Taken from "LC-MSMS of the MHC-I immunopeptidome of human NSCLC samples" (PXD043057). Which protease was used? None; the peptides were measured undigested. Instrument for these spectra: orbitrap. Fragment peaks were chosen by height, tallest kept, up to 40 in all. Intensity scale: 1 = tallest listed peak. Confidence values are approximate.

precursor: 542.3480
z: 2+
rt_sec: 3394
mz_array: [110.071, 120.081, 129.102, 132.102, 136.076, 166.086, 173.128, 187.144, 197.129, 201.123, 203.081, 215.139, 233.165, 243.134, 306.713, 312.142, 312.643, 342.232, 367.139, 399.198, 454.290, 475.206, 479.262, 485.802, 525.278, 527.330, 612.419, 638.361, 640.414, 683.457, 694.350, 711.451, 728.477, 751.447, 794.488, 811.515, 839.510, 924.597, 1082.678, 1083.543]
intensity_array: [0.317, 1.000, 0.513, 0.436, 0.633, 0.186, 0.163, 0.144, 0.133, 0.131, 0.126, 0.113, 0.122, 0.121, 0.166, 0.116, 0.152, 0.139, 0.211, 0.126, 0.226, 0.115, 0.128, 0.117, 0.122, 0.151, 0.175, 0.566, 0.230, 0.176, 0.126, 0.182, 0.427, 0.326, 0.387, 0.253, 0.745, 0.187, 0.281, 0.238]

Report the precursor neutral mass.
It is 1082.681 Da, since (m/z − 1.00728) × 2 gives that value.

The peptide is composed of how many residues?
Its length is 9 residues.

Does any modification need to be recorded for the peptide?
The answer is no.

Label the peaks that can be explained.
132.102: y1 +L
527.330: b4
640.414: b5 +L
711.451: b6 +A
839.510: b7 +Q
612.419: a5
683.457: a6
811.515: a7

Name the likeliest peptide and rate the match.
REKILAQIL
Assignment confidence: probable, 95%
Next best: none close

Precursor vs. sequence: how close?
The m/z should be 542.3479 in theory, so the error is +0.2 ppm.